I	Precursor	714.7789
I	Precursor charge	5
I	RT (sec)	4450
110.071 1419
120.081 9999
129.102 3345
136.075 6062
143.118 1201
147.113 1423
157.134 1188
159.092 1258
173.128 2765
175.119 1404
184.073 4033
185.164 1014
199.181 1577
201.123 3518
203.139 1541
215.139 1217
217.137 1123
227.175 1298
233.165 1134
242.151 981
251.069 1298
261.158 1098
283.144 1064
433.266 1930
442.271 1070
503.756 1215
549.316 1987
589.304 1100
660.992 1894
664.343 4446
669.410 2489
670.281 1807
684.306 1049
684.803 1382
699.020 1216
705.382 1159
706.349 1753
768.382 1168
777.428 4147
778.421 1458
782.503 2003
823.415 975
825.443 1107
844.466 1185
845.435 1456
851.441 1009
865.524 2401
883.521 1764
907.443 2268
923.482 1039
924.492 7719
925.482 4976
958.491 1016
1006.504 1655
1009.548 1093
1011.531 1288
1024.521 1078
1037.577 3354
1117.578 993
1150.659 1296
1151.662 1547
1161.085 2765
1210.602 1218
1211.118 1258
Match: ARVALTGLTVAEYFRDQEGQDVLLFIDNIFR - probable
Modified residues: none | Calculated monoisotopic mass: 3568.8678 Da | Backbone bonds with an ion: 11 of 30 | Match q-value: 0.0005 | Order taken from the database: A1-G7, V10-D21, N28-F30
Labelled peaks:
ion	m/z
imm. F	120.081
imm. Y	136.075
internal TV-CO	173.128
y1	175.119
internal LL-CO	199.181
internal TV	201.123
internal LT	215.139
internal LL	227.175
internal LF-CO	233.165
internal LF	261.158
b9-H2O++	433.266
b9++	442.271
y4	549.316
y5	664.343
b7	669.410
y6	777.428
b8	782.503
b9-H2O	865.524
b9	883.521
y7	924.492
y8	1037.577
y9	1150.659
y9 isotope	1151.662
b21++	1161.085
b22++	1210.602

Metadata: Organisms in this study: Homo sapiens and Mus musculus. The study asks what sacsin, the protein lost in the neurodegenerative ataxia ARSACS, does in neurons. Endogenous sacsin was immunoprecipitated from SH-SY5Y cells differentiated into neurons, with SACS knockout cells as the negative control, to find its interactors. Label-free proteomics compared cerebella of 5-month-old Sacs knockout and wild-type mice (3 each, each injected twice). Cleaved with trypsin. Fragmentation = HCD.